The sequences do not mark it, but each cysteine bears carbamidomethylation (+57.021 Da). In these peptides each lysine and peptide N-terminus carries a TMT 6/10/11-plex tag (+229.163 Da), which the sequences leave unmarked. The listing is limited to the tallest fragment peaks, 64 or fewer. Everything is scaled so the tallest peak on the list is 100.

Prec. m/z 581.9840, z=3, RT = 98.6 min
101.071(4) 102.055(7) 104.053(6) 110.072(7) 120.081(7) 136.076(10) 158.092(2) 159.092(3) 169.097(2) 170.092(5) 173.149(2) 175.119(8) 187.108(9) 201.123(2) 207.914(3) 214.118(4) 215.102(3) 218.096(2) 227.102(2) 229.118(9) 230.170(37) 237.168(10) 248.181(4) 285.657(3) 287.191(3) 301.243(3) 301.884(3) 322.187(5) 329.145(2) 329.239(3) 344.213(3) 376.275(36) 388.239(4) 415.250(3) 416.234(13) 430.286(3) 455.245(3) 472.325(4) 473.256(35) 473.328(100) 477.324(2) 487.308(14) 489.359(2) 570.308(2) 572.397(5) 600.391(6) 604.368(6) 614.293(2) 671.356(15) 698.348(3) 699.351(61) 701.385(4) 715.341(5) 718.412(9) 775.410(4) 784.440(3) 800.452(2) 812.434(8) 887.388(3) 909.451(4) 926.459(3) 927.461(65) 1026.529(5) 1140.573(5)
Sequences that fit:
- GEGPELDVNMPK (confidence 0.99)
Modified residues: only the fixed ones
Calculated monoisotopic mass: 1742.9279 Da
Bonds covered: 11 of 11
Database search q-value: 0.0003
Organism: Mus musculus
Peak identities:
102.055  imm(E)
104.053  imm(M)
187.108  DV-CO internal
201.123  LD-CO internal
214.118  VN internal
215.102  DV internal
227.102  PE internal
229.118  LD internal
230.170  cleaved tag
237.168  y2++
287.191  b1
329.145  DVN internal
376.275  y1
388.239  a2
416.234  b2
455.245  b3-H2O
473.256  b3
473.328  y2
570.308  b4
604.368  y3
671.356  a5
699.351  b5
701.385  y4-NH3
718.412  y4
784.440  a6
800.452  y5-NH3
812.434  b6
909.451  b7-H2O
927.461  b7
1026.529  b8
1140.573  b9

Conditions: The sample analysed here came from Mus musculus. Conditions of this sample: material: heart; mixed conditions: sexes and strains or genotypes in one TMT set; fraction: 3. The protein sample was treated with trypsin for digestion. The peptide ions were fragmented by HCD; the mass spectrometer was Q Exactive HF.